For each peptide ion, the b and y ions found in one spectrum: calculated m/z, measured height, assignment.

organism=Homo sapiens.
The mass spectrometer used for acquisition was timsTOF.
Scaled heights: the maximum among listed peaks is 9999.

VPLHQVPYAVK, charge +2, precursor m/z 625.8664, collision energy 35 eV
1) 1151.657   9999 "y10"
2) 1104.620   2529 "b10"
3) 1054.604   9540 "y9"
4) 1005.552   5170 "b9"
5) 941.520   2413 "y8"
6) 676.403   9999 "y6"
7) 674.398   9423 "b6"
8) 577.334   8046 "y5"
9) 575.330   6664 "b5"
10) 447.271   8964 "b4"
11) 317.218   8046 "y3"
12) 246.181   2644 "y2"

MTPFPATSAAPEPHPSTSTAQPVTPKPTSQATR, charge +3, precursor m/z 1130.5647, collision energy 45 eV
1) 1458.216   3029 "b29++"
2) 1457.239   7729 "y29++"
3) 1435.667   3559 "b14"
4) 1410.770   3711 "y13"
5) 1282.711   3181 "y12"
6) 1243.635   5683 "y24++"
7) 1208.117   2273 "y23++"
8) 1159.590   833 "y22++"
9) 1054.491   3181 "b21++"
10) 1046.543   4621 "y20++"
11) 985.543   4091 "y9"
12) 975.460   4318 "b10"
13) 833.386   9999 "b8"
14) 746.354   6362 "b7"
15) 641.859   5532 "y12++"
16) 330.148   5986 "b3"

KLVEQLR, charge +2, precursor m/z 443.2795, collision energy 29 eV
1) 757.457   7221 "y6"
2) 644.373   9999 "y5"
3) 545.304   1825 "y4"
4) 416.262   1111 "y3"
5) 341.255   2301 "b3"

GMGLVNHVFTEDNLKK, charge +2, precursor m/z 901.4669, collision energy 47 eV
1) 1230.648   782 "y10"
2) 1093.589   6171 "y9"
3) 994.520   3303 "y8"
4) 955.482   4694 "b9"
5) 847.452   1130 "y7"
6) 808.413   5654 "b8"
7) 746.404   3479 "y6"
8) 709.345   7480 "b7"
9) 617.362   4782 "y5"
10) 502.335   1913 "y4"
11) 458.243   7304 "b5"
12) 388.292   3652 "y3"
13) 359.175   8085 "b4"
14) 275.208   9999 "y2"
15) 246.091   9564 "b3"

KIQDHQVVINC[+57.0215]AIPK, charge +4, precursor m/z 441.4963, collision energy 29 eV
1) 948.526   4917 "b8"
2) 849.458   1833 "b7"
3) 750.389   4917 "b6"
4) 702.360   3083 "y6"
5) 697.366   4582 "y12++"
6) 622.331   5082 "b5"
7) 588.317   3249 "y5"
8) 507.294   1999 "y9++"
9) 485.272   9501 "b4"
10) 474.767   9833 "b8++"
11) 428.287   6830 "y4"
12) 425.233   4834 "b7++"
13) 375.698   9584 "b6++"
14) 357.250   7997 "y3"
15) 244.166   9999 "y2"

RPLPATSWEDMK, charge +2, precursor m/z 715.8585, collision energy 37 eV
1) 1284.604   1205 "b11"
2) 1274.609   8793 "y11"
3) 1153.564   5781 "b10"
4) 1038.537   7592 "b9"
5) 909.494   8432 "b8"
6) 723.415   9516 "b7"
7) 708.302   7109 "y5"
8) 636.383   8193 "b6"
9) 522.223   4338 "y4"
10) 393.180   6987 "y3"
11) 367.245   7226 "b3"
12) 278.153   9999 "y2"

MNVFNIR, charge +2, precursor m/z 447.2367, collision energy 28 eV
1) 762.426   6396 "y6"
2) 648.383   6396 "y5"
3) 606.270   9765 "b5"
4) 549.314   9999 "y4"
5) 402.246   5000 "y3"
6) 288.203   9066 "y2"
7) 246.091   7323 "b2"

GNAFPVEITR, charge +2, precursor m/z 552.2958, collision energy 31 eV
1) 932.520   2927 "y8"
2) 861.483   2375 "y7"
3) 715.341   5414 "b7"
4) 714.414   9999 "y6"
5) 617.362   2707 "y5"
6) 518.293   3591 "y4"
7) 390.177   1492 "b4"
8) 389.251   2320 "y3"

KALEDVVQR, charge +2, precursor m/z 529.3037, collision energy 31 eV
1) 929.505   4443 "y8"
2) 858.468   4814 "y7"
3) 745.384   9999 "y6"
4) 616.341   7592 "y5"
5) 557.293   8612 "b5"
6) 501.314   5463 "y4"
7) 442.266   9350 "b4"

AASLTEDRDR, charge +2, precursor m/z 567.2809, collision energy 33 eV
1) 1062.517   2907 "y9"
2) 991.480   2558 "y8"
3) 959.443   6201 "b9"
4) 904.448   3139 "y7"
5) 844.416   1550 "b8"
6) 791.364   6860 "y6"
7) 690.317   4768 "y5"
8) 688.315   6318 "b7"
9) 573.288   1783 "b6"
10) 561.274   1899 "y4"
11) 446.247   9999 "y3"
12) 444.245   1008 "b5"
13) 343.198   2636 "b4"
14) 290.146   7441 "y2"
15) 230.114   4729 "b3"